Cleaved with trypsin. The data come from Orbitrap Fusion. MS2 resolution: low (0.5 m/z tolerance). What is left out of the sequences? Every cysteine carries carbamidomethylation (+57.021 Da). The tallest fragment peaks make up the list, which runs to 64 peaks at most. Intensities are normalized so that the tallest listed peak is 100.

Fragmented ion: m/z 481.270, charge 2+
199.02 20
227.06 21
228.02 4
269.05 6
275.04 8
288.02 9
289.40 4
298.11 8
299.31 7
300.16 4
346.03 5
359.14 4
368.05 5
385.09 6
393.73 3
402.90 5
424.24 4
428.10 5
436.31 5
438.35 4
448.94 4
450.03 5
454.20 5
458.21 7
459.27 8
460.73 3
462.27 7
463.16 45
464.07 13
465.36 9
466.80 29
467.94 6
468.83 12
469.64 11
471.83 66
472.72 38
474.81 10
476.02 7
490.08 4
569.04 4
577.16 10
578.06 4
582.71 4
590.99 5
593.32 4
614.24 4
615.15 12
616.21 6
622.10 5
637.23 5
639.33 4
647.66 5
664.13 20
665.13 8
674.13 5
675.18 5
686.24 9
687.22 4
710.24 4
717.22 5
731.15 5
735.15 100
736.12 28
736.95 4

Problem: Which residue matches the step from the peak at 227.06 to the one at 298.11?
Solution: Spacing 71.05 -> alanine (A), residue mass 71.04.

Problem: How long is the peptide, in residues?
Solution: Length: 9 residues.

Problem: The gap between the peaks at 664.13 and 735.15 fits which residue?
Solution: Here the gap is 71.02, a match for alanine (A) with its residue mass of 71.04.

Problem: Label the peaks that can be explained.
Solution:
mz,ion
288.02,y2 +LR
490.08,y4 +SD
577.16,y5 +S
664.13,y6 +S
735.15,y7 +A
227.06,b2 +LL
298.11,b3 +A
674.13,b7
717.22,y7-H2O
454.20,b5-H2O
199.02,a2
471.83,parent-H2O++
578.06,y5 M+1
665.13,y6 M+1
736.12,y7 M+1

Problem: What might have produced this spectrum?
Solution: LLASSSDLR
Confidence in the match: very high, 99%
Next best: none in contention

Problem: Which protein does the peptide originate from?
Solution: FAD-binding domain-containing protein (KP509_31G037200, A0A8T2QXV4), residues 342 to 350.

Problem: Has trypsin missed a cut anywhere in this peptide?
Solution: It has none.

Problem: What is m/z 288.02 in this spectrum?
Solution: The peak at m/z 288.02 is assigned to y2, which represents the last 2 residues (LR), charge 1+.

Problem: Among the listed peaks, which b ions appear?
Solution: b2, b3 and b7.